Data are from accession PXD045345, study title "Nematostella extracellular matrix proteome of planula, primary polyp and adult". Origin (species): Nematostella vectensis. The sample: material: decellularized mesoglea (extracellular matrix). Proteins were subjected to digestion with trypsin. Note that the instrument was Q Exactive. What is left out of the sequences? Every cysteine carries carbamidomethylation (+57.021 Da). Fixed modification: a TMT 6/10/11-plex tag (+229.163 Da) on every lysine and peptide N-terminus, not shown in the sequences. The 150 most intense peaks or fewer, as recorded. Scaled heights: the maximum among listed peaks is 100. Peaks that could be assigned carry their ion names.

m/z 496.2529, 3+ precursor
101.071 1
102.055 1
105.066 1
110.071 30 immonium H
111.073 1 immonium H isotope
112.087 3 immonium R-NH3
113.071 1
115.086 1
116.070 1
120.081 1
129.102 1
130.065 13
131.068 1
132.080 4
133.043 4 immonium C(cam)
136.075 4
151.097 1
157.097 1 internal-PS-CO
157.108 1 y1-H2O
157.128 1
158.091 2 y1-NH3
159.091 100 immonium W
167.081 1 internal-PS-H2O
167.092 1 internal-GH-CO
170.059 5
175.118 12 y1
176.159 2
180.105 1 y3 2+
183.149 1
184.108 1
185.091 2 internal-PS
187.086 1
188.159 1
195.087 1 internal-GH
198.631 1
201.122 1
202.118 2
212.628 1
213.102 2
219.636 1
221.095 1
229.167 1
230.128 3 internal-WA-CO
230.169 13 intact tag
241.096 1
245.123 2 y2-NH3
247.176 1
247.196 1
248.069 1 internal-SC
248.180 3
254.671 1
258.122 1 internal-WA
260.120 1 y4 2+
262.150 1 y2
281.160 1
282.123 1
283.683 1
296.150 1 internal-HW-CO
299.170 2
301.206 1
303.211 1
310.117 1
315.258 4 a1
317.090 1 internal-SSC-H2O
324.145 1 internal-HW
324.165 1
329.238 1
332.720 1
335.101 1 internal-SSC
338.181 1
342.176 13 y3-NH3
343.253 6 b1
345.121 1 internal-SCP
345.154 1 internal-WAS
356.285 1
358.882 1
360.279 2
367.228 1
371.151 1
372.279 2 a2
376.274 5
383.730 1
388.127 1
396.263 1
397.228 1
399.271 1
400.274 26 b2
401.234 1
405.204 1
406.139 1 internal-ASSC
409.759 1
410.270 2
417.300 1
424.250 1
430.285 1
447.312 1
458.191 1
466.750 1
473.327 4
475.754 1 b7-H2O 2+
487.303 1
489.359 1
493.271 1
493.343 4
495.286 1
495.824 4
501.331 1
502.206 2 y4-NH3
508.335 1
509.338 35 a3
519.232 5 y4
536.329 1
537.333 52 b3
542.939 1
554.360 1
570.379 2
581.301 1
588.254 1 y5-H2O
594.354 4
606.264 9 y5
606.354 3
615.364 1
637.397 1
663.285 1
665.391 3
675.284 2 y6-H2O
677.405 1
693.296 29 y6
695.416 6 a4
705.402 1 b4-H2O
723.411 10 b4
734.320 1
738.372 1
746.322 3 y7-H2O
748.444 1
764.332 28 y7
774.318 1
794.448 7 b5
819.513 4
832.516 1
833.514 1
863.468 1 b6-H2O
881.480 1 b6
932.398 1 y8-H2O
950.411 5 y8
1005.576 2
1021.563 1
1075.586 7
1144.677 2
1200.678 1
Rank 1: LGHWASSCPSR
ID confidence: secure, 99%
Precursor mass error: +1.3 ppm; Matched intensity: 75%; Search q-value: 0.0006; Protein's organism: Nematostella vectensis; Neutral mass: 1485.737 Da; Residues whose order the peaks leave open: none